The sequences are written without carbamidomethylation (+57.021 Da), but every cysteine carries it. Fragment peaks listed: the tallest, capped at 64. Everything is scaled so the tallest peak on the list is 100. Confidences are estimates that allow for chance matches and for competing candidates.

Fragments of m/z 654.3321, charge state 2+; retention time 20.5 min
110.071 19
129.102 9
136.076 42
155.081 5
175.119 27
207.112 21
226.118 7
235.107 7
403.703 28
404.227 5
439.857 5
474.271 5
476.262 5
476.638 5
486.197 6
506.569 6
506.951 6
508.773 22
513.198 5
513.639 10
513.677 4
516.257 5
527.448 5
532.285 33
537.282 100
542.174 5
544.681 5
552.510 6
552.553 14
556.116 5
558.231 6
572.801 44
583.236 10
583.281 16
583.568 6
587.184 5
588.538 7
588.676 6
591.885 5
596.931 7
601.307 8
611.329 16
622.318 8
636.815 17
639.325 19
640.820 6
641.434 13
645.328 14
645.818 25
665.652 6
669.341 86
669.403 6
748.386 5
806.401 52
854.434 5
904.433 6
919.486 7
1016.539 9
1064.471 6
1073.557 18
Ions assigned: 110.071 is imm(H); 136.076 is imm(Y); 155.081 is int. GP; 175.119 is y1; 207.112 is a2; 226.118 is int. AGP; 235.107 is b2; 403.703 is y6^2; 404.227 is y3; 508.773 is y8^2; 532.285 is y4; 537.282 is y9^2; 572.801 is y10^2; 611.329 is a6; 639.325 is b6; 645.328 is precursor-H2O^2; 645.818 is precursor-NH3^2; 669.341 is y5; 806.401 is y6; 904.433 is b8; 919.486 is y7; 1016.539 is y8; 1073.557 is y9
Peptide candidates:
* YAGPLHHQTQR 99%
Modifications: none
Elemental formula: C57H86N20O16
Precursor error: -2.6 ppm
Explained intensity: 70%
Bonds covered: 9 of 10
Source protein: ELAV-like protein 3 (Elavl3, Q60900)
Location: 226-236
Order not fixed by the main ion series: T9-Q10

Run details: Taxon: Mus musculus. Digestion protease: trypsin. Instrument for these spectra: Q Exactive HF.